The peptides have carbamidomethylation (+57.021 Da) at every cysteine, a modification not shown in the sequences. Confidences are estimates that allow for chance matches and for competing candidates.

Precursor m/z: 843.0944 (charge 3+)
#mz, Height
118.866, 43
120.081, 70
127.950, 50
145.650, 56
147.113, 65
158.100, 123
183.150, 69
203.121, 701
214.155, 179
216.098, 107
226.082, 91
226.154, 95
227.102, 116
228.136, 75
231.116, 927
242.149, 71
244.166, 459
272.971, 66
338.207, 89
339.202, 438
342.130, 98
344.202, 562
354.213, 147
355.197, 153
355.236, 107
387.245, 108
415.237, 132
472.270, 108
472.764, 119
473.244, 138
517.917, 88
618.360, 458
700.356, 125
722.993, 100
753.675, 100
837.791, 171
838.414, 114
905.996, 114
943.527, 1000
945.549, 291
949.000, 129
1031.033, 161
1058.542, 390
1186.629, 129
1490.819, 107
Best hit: MVLAPLQSMQQNQDPEVFVQPK - 0.90
Chemical formula: C111H179N29O34S2
Explained intensity: 74%
Bond coverage: 9 of 21
Protein: mRNA-decapping enzyme 1A (DCP1A, Q9NPI6)
Measured neutral mass: 2526.261 Da
Order taken from the database: M1-V2, P5-N12, P15-V17, F18-Q20
What each peak is:
  120.081 immonium F
  147.113 y1
  203.121 a2
  214.155 internal LQ-CO
  216.098 internal QS
  226.154 y2-H2O
  227.102 internal PE
  228.136 internal VQ
  231.116 b2
  242.149 internal LQ
  244.166 y2
  339.202 internal PLQ
  342.130 internal DPE
  344.202 b3
  354.213 y3-H2O
  355.197 y3-NH3
  387.245 a4
  415.237 b4
  472.270 y8++
  473.244 internal PEVF
  618.360 y5
  943.527 y8
  1058.542 y9
  1186.629 y10

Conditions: This one is from Homo sapiens. Acquired with HCD fragmentation.